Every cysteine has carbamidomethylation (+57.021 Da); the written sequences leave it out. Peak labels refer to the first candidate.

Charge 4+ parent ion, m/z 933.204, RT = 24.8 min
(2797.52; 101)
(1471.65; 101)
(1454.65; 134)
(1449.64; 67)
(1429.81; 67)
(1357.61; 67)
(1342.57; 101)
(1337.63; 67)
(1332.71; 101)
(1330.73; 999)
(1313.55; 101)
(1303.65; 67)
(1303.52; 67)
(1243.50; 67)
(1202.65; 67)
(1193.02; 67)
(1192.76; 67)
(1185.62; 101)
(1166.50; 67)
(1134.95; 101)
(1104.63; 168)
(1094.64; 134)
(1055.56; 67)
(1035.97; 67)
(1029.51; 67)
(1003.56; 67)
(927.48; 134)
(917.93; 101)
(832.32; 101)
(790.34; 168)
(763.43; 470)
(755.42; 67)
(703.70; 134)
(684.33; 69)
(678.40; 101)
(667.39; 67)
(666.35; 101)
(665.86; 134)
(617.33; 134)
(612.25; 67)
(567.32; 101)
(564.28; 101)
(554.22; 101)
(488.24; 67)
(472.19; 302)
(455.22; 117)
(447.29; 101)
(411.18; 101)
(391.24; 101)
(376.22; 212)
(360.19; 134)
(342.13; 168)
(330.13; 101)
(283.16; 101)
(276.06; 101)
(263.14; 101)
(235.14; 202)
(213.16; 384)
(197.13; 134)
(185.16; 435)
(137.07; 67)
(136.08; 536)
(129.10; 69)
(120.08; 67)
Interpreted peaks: y4 (567.32), y6 (763.43), y9 (1104.63), y10++ (617.33), y11 (1330.73), y11++ (665.86), y12 (1429.81), b2 (213.16), b3 (376.22), a2 (185.16), int. PV (197.13), int. CD (276.06), int. PED (342.13), int. YVP (360.19), int. VCDP (472.19), immonium Y (136.08)
Sequences that fit:
  LVYVCDPVLGDKWDGEGSM[Oxidation]YVPEDLLPVYKEK (90%)
Matched intensity: 50%; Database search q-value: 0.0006; Protein: Pyridoxal kinase (PDXK, O00764); Residues: 108-139; Order taken from the database: L1-V2, V4-Y20, D24-L26, P27-V28, Y29-K32

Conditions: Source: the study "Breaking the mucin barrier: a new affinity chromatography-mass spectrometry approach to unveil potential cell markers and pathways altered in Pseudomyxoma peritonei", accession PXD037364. The study covers Homo sapiens and Trypanosoma cruzi cruzi. Protein cleavage by trypsin. Analysis was carried out on TripleTOF 6600.